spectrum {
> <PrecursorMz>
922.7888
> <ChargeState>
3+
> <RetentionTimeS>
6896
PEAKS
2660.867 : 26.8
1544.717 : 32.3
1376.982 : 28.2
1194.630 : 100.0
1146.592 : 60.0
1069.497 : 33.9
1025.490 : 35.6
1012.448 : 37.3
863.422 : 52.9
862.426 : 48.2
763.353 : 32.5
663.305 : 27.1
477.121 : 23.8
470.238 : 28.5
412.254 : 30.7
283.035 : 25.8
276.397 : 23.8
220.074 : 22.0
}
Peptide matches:
#1 MRQFEAVYGNQFTPC(cam)QLLLDHAK - 60%
Interpreted peaks:
ion	m/z
y10	1194.630
b7 13C	863.422
b7	862.426
b8	1025.490
b6	763.353
y4	470.238

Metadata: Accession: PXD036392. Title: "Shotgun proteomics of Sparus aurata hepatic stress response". Organism: Sparus aurata. Sample details: material: liver; trial: net handling; time: 45 days. The sample was digested using trypsin. The spectra were recorded on Q Exactive.